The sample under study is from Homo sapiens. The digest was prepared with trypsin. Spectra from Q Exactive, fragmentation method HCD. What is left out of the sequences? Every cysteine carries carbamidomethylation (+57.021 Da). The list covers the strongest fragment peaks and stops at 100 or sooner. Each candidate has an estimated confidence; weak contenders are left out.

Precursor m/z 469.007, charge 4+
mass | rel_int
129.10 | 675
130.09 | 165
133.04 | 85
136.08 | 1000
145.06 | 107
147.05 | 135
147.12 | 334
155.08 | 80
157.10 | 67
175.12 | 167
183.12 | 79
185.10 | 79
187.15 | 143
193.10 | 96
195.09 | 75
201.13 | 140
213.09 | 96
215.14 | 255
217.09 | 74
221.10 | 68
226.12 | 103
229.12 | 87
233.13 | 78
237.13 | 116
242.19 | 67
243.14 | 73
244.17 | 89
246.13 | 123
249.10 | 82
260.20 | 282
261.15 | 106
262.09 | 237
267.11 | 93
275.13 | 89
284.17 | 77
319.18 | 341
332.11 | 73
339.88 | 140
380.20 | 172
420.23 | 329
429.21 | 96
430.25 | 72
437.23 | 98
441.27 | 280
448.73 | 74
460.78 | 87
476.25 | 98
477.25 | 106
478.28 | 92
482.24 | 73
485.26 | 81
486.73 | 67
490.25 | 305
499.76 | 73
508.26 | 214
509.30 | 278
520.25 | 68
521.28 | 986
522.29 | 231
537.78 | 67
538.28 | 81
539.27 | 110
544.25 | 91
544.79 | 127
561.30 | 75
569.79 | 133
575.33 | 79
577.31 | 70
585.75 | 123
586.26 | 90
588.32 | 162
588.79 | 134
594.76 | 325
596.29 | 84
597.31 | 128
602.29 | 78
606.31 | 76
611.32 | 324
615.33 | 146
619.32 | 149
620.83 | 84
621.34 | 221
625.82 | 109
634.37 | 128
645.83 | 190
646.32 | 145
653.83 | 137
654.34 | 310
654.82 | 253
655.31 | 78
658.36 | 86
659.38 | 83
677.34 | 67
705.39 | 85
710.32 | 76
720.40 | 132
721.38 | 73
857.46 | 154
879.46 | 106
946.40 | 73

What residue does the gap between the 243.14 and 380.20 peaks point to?
The difference is 137.06, which corresponds to histidine (H), residue mass 137.06.

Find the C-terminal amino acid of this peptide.
Lysine (K).

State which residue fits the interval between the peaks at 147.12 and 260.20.
The step is 113.08; leucine or isoleucine (L/I) has residue mass 113.08 and matches it.

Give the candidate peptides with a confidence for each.
IEHGALVHHSGTITCLK (near certain)

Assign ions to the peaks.
mz,ion
147.12,y1
260.20,y2
420.23,y3
521.28,y4
261.15,y4++
634.37,y5
243.14,b2
380.20,b3
508.26,b5
621.34,b6
485.26,b14+++
129.10,y1-H2O
130.09,y1-NH3
499.76,y9-H2O++
490.25,b5-H2O
611.32,b12-H2O++
215.14,a2
133.04,C(cam) immonium

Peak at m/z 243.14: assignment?
Assignment for m/z 243.14: b2, i.e. the first 2 residues (IE), charge 1+.

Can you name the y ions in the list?
y1, y2, y3, y4 and y5.

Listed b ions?
b2, b3, b5, b6 and b14.